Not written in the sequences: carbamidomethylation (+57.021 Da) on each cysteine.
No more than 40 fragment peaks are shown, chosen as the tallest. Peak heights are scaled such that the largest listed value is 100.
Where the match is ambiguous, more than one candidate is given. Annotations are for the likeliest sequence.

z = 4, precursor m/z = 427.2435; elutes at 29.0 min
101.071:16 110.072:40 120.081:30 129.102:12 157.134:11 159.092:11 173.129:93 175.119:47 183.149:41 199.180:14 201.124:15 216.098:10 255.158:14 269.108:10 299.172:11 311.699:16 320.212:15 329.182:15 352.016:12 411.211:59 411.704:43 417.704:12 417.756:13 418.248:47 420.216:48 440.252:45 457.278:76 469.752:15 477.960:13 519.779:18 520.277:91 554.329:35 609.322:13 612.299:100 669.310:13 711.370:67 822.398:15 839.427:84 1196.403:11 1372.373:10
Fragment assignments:
175.12 y1+
612.30 y4+
711.37 y5+
839.43 y6+
420.22 y6++
469.75 y7++
520.28 y8++
457.28 b4+
554.33 b5+
822.40 y6-NH3+
411.70 y6-NH3++
440.25 b4-NH3+
173.13 internal LS-CO
201.12 internal LS
216.10 internal SQ
329.18 internal LSQ
101.07 imm(Q)
110.07 imm(H)
159.09 imm(W)
Interpretation: KLSQPITVQVWNHR
How sure: firm
Precursor mass error: +1.5 ppm | Bond coverage: 8 of 13 | From protein: Calpain-5 (CAPN5, O15484) | Observed mass: 1704.945 Da | Order not fixed by the main ion series: K1-Q4, W11-H13

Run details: Organism: Homo sapiens. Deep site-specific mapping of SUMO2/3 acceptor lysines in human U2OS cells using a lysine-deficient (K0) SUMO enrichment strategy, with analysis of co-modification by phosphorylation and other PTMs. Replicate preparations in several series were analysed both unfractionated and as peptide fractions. Sample conditions: strain: U2OS; material: cells; method: Q Exactive HF; fraction: F6. Digestion of the proteins employed trypsin. The spectra were recorded with HCD fragmentation.